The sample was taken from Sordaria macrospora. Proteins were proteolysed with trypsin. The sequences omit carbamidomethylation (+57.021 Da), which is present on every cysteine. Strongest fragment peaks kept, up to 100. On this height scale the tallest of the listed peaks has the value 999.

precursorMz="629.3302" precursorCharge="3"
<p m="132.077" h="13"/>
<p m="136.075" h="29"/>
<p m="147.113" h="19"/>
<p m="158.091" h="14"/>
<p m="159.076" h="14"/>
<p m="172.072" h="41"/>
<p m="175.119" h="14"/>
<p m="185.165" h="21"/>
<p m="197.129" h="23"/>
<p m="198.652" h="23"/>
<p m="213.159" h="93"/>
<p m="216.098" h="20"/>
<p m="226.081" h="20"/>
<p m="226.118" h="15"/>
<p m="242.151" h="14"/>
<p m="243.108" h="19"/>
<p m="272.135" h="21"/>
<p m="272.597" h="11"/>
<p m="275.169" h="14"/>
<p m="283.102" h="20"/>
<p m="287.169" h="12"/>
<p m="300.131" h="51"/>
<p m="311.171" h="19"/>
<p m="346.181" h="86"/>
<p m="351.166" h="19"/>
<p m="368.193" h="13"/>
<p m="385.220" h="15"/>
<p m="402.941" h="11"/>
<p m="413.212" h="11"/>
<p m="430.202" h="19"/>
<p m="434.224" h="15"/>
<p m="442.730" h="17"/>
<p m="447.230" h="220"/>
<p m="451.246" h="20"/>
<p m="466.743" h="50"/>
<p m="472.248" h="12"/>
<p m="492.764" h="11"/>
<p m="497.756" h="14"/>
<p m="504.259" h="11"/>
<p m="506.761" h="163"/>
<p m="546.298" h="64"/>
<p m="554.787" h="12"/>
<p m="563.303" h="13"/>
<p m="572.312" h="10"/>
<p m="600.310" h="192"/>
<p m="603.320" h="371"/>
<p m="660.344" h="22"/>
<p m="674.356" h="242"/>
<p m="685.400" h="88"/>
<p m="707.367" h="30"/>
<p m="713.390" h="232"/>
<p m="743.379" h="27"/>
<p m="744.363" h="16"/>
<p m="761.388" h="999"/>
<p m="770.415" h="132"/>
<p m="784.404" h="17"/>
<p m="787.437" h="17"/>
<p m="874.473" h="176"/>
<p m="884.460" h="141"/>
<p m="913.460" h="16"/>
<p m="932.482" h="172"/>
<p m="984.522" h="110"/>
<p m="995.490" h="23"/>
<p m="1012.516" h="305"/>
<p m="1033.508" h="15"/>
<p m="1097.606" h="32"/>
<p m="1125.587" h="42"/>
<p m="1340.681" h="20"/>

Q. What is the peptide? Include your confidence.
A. DRLSQIGNQISAGVTGGGR (0.99)

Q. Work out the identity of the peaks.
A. 158.091 = y1-NH3, 159.076 = internal SA, 172.072 = internal GN, 175.119 = y1, 216.098 = internal SQ, 242.151 = internal QI, 243.108 = internal NQ, 272.135 = b2, 300.131 = internal GNQ, 346.181 = y4, 368.193 = b3-NH3, 385.220 = b3, 413.212 = internal QIGN, 430.202 = y5-NH3, 434.224 = b8-NH3^2, 442.730 = b8^2, 447.230 = y5, 472.248 = b4, 492.764 = y11-H2O^2, 497.756 = b9-H2O^2, 506.761 = b9^2, 546.298 = y6, 554.787 = b10-NH3^2, 563.303 = b10^2, 572.312 = a5, 600.310 = b5, 603.320 = y7, 674.356 = y8, 685.400 = a6, 713.390 = b6, 743.379 = y9-H2O, 744.363 = y9-NH3, 761.388 = y9, 770.415 = b7, 874.473 = y10, 884.460 = b8, 984.522 = y11-H2O, 995.490 = b9-NH3, 1012.516 = b9, 1097.606 = a10, 1125.587 = b10, 1340.681 = b13